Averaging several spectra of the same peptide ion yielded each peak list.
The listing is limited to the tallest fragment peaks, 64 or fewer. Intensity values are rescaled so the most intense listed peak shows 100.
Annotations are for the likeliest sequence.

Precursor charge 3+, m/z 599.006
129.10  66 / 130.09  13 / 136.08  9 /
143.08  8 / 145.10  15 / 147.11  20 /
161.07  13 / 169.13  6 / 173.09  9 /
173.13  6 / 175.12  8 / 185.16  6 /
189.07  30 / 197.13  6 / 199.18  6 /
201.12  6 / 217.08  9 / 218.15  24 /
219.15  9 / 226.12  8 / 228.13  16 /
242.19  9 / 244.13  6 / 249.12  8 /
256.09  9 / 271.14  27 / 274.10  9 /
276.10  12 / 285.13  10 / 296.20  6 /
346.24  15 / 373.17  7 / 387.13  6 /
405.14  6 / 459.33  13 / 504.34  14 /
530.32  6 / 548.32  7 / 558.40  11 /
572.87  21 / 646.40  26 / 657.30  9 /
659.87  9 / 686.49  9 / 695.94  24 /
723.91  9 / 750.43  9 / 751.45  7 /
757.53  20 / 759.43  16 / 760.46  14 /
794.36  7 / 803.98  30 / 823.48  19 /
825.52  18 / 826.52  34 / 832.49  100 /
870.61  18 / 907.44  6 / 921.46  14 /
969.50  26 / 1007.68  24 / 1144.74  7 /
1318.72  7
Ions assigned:
m/z 832.49: y15^2
m/z 129.10: y1-H2O
m/z 803.98: y14^2
m/z 189.07: b2
m/z 646.40: y11^2
m/z 1007.68: y9
m/z 695.94: y12^2
m/z 218.15: y2
m/z 572.87: y10^2
m/z 147.11: y1
m/z 757.53: y7
m/z 823.48: y15-H2O^2
m/z 870.61: y8
m/z 346.24: y3
m/z 760.46: y13^2
m/z 504.34: y9^2
m/z 130.09: y1-NH3
m/z 459.33: y4
m/z 161.07: a2
m/z 276.10: b3
m/z 558.40: y5
m/z 285.13: internal FH
m/z 274.10: internal GSE
m/z 217.08: internal SE
m/z 686.49: y6
m/z 242.19: internal LK
m/z 256.09: internal GSE-H2O
m/z 751.45: y13-H2O^2
m/z 373.17: internal GSEV
m/z 387.13: b4-H2O
m/z 405.14: b4
m/z 201.12: y2-NH3
Assignment: MGSEVFHHLAKVLKAK
Conf.: near certain, 99%
Could also be: none close
Monoisotopic mass: 1793.9974 Da
Explained intensity: 64%
From protein: Enolase (eno, P0A6P9)
Protein positions: 185-200
Order taken from the database: none

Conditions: Sampled organism(s): Escherichia coli. Tandem mass spectra were obtained by HCD.